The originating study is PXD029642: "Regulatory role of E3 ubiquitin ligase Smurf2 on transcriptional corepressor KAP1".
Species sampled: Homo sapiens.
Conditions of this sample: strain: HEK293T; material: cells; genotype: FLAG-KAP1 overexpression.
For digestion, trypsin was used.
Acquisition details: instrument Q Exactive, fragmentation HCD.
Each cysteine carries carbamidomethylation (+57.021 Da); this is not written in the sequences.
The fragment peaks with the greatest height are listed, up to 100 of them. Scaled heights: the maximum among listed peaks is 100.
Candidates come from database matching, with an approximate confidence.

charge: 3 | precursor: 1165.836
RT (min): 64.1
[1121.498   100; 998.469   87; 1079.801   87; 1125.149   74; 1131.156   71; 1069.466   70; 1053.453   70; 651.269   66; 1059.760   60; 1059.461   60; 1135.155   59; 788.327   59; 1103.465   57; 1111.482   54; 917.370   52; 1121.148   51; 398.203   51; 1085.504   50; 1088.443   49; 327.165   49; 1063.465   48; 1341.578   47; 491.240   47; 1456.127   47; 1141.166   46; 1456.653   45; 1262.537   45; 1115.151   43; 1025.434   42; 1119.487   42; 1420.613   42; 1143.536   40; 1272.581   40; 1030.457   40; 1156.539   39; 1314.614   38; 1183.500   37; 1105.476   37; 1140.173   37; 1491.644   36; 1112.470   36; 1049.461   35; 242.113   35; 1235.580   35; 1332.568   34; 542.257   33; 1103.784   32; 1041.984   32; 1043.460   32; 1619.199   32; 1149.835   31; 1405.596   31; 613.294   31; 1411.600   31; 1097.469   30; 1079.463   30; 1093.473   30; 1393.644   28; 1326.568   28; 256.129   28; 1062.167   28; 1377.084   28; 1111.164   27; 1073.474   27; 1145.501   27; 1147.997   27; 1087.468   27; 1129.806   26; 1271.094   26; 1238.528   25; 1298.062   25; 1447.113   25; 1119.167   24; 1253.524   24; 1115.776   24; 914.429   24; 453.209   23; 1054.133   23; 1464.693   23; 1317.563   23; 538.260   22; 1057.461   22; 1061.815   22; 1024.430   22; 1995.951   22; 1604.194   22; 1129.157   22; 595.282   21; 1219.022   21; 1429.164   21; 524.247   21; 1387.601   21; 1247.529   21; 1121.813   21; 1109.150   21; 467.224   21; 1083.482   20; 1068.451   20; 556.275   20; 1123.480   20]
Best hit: none found
Precursor neutral mass: 3494.486 Da